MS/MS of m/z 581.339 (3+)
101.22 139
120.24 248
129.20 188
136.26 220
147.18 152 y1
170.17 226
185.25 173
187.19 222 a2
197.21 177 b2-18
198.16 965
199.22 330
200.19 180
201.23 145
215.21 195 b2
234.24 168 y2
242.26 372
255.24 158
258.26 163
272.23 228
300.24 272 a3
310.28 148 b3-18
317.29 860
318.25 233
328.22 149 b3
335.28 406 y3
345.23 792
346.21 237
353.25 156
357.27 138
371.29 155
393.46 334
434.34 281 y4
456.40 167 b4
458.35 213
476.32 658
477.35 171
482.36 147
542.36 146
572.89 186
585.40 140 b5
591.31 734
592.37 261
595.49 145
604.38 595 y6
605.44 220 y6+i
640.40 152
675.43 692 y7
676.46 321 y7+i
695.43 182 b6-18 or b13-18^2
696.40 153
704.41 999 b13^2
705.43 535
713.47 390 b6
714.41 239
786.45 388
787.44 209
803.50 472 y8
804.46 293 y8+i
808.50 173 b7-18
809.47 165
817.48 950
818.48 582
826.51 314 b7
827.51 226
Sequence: LTLQEQLLQAGLVTSK (prob. 99%)
Molecular formula: C77H136N20O25
Calculated monoisotopic mass: 1740.9985 Da
Intensity explained: 36%
Backbone bonds with an ion: 13 of 15
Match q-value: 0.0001
Measured neutral mass: 1740.995 Da

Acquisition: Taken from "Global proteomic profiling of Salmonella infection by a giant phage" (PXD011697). Conditions of this sample: organism: Salmonella enterica serovar Typhimurium; material: cells; medium: M9CA medium with glucose. Peptides were generated by digestion with trypsin. The mass spectrometer used for acquisition was Orbitrap Fusion Lumos. Expect fragment mass errors of up to 0.5 m/z.